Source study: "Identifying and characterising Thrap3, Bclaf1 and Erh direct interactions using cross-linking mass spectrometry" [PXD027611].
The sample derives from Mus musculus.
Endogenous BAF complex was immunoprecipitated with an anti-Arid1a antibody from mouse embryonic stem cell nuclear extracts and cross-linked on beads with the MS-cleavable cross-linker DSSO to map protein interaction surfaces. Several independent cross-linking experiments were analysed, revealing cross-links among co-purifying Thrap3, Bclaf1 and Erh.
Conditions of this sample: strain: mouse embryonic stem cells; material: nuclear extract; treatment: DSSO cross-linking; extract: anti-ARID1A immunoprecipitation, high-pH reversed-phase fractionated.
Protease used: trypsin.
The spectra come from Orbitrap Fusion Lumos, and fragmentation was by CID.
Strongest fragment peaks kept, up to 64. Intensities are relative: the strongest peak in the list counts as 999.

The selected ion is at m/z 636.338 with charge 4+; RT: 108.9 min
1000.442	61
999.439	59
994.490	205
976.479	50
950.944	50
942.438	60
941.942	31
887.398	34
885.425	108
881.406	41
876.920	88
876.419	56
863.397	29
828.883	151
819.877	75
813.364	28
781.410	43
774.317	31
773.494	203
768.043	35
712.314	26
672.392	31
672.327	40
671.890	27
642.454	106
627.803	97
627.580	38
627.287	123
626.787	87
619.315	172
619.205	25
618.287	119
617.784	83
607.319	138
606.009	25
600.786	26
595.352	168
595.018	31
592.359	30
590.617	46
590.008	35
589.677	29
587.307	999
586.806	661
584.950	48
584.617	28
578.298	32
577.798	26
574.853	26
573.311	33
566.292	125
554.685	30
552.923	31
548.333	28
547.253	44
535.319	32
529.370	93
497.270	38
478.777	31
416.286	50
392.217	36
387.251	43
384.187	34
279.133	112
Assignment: SIVHPSYNSNTLNNDIMLIKLK(fo) (0.20); or SIVHPSYNSNTLNNDIMLIK(fo)LK (0.20)
Localization is not certain.
Measured neutral mass: 2541.323 Da
Fragment matches, assuming the first:
y6	773.494
b15++	828.883
b16++	885.425
y5	642.454
y4	529.370
b16-NH3++	876.920
b15-H2O++	819.877
b17-NH3++	942.438
b16-H2O++	876.419
y3	416.286
b17++	950.944
y6++	387.251
y20+++	781.410
b8-NH3	881.406
y11++ isotope	672.392
b17-H2O++	941.942
y11++	671.890
b11++	600.786